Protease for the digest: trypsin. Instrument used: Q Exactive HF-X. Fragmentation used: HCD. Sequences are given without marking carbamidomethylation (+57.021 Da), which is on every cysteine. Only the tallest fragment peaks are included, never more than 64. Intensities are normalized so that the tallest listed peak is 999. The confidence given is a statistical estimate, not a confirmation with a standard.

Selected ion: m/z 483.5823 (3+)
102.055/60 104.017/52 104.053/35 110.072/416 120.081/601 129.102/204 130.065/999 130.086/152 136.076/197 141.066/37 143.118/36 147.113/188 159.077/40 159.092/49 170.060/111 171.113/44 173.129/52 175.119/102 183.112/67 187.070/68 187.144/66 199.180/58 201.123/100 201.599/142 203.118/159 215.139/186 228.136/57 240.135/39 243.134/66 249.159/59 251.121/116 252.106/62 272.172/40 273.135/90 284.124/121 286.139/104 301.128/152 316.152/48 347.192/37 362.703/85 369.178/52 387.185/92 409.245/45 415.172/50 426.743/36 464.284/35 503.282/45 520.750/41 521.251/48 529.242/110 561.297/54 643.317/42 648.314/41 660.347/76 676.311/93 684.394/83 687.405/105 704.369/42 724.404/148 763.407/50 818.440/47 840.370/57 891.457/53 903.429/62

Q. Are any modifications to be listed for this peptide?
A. No, none.

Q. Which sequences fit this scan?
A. HYLDFINHYVK (confident, 99%)

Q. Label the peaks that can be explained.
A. imm F 120.081, imm H 110.072, y_1-H2O 129.102, imm Y 136.076, y_1 147.113, b_2 301.128, y_1-NH3 130.086, b_4 529.242, b_5 676.311, a_2 273.135, y_5 660.347, b_7 903.429, int NHY 415.172, b_8^2 13C 521.251, y_3 409.245, y_5-NH3 643.317, a_5 648.314, b_8^2 520.750

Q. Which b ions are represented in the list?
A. b2, b4, b5, b7 and b8.

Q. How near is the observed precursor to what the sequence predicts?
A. The m/z calculates to 483.5822, so the error is +0.2 ppm.

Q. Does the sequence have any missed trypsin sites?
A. None present.